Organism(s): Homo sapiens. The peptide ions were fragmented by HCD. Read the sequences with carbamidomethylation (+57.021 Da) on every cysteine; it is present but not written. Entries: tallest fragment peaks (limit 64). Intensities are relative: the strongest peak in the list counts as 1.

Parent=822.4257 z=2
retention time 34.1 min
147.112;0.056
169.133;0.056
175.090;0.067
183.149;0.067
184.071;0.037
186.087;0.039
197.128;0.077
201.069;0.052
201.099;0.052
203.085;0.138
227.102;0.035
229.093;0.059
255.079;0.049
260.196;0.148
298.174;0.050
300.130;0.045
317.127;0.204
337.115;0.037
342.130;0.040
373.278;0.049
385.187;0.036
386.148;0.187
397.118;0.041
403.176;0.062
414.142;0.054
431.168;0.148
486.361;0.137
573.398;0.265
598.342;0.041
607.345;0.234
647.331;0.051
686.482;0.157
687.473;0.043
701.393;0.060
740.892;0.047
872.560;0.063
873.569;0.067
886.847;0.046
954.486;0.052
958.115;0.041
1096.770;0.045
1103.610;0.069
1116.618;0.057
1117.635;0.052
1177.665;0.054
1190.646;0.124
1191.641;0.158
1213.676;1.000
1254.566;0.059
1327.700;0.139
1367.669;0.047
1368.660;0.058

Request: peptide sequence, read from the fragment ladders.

The uncharged mass of the precursor at m/z 822.4257 (2+) is 1642.837 Da.

Start at 19.018 (water plus a proton) and follow the y series from the C-terminus:
y1 147.112: +128.094 = K
y2 260.196: +113.084 = L/I
y3 373.278: +113.082 = L/I
y4 486.361: +113.083 = L/I
y5 573.398: +87.037 = S
y6 686.482: +113.084 = L/I
y7 872.560: +186.078 = W
y9 1116.618: +244.058 = maybe D + E; order not shown
y10 1213.676: +97.058 = P
y11 1327.700: +114.024 = N
Gap from the last y ion to MH+: 316.14 = maybe C(+57.02) + R; order not shown

Take a proton (1.007) as the start and read the b series from the N-terminus:
b2 203.085: +202.078 = maybe A + M, or D + S, or T + T; order not shown
b3 317.127: +114.042 = N
b4 431.168: +114.041 = N

From these steps alone: (202.078 Da)NNP(244.058 Da)WLSLLLK. L is written for L/I.

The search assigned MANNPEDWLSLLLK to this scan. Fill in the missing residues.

The gap of 202.078 is MA, calculated 202.078.
The gap of 244.058 is ED, calculated 244.070.
Its calculated mass is 1642.839 Da, and the precursor gives 1642.837.

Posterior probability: 99%
Labelled peaks:
* 147.11 = y1
* 260.20 = y2
* 373.28 = y3
* 486.36 = y4
* 573.40 = y5
* 686.48 = y6
* 872.56 = y7
* 1116.62 = y9
* 1213.68 = y10
* 607.35 = y10^2
* 1327.70 = y11
* 203.09 = b2
* 317.13 = b3
* 431.17 = b4
* 598.34 = y10-H2O^2
* 414.14 = b4-NH3
* 1254.57 = b11-NH3
* 175.09 = a2
* 403.18 = a4
* 186.09 = int. AN
* 201.10 = int. NN-CO
* 227.10 = int. PE
* 229.09 = int. NN
* 300.13 = int. ANN
* 342.13 = int. PED
* 873.57 = y7 M+1